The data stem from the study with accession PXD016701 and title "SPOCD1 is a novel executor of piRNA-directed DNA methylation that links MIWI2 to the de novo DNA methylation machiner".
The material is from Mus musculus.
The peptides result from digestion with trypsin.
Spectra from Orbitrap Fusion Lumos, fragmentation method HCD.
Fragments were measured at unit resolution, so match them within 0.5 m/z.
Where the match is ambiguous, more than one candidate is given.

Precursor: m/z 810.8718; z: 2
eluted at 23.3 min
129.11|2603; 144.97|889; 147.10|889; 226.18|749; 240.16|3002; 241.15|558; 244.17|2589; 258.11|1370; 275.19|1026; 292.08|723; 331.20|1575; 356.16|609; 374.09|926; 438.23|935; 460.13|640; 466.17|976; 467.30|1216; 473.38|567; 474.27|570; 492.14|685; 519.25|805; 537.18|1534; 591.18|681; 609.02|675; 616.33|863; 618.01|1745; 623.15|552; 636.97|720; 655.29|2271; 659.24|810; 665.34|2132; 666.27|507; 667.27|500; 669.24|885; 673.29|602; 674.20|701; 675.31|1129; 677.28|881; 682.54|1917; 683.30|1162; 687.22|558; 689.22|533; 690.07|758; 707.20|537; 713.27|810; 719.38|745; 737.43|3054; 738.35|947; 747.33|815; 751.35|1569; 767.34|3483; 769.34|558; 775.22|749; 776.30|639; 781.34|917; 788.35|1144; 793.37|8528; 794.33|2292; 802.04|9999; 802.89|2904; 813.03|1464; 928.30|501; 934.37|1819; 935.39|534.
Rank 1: EQEKGDGSDSKESPK
ID confidence: 99%
Modifications: none
Chemical formula: C64H105N19O30
Monoisotopic mass: 1619.7275 Da
Matched intensity: 40%
Bonds covered: 8 of 14
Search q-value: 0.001
Order taken from the database: E1-Q2, K4-D6, G7-D9, S10-K11
Interpreted peaks:
* 129.11 = y1-H2O
* 147.10 = y1
* 226.18 = y2-H2O
* 240.16 = b2-H2O
* 244.17 = y2
* 258.11 = b2
* 331.20 = y3
* 460.13 = y4
* 618.01 = y12^2
* 659.24 = a6
* 669.24 = b6-H2O
* 675.31 = y6
* 682.54 = y13^2
* 687.22 = b6
* 737.43 = y14-H2O^2
* 802.04 = parent-H2O^2
* 928.30 = b9-H2O
* 934.37 = y9
* 935.39 = y9 M+1